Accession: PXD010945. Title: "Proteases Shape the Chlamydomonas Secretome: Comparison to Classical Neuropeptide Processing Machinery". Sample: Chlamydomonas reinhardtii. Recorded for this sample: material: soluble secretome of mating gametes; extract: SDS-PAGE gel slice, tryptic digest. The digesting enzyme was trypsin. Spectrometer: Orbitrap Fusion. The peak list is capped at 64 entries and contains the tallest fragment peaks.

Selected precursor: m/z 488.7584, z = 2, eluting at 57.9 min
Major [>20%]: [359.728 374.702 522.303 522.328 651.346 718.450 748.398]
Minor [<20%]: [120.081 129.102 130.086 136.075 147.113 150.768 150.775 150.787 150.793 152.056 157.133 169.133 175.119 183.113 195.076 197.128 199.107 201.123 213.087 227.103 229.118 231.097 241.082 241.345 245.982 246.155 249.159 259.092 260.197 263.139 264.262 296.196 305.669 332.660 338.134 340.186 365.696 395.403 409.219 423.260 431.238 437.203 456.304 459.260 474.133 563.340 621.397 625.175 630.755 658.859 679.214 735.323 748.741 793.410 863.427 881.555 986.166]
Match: LDPELYAR
Conf.: 0.99
Other contenders: nothing close
Mods: none
Molecular formula: C44H69N11O14
Calculated mass: 975.5025 Da
Mass error: -0.3 ppm
From protein: Probable glutamyl endopeptidase, chloroplastic (CHLRE_07g313122v5, A0A2K3DII0)
Residues: 177-184
Observed mass: 975.502 Da
Order taken from the database: none
Marked peaks: y_1+ at 175.119 | y_2+ at 246.155 | y_3+ at 409.219 | y_4+ at 522.303 | y_5+ at 651.346 | y_6+ at 748.398 | y_6++ at 374.702 | y_7+ at 863.427 | b_2+ at 229.118 | y_6-H2O++ at 365.696 | b_4-H2O+ at 437.203 | a_2+ at 201.123 | int PEL at 340.186 | Imm-Y at 136.075
Apparently also in the isolation window: EEPVVYIK (2+), giving y_1+ at 147.113 | b_2+ at 259.092 | y_2+ at 260.197 | y_3+ at 423.260 | y_4+ at 522.328 | y_5+ at 621.397 | y_6+ at 718.450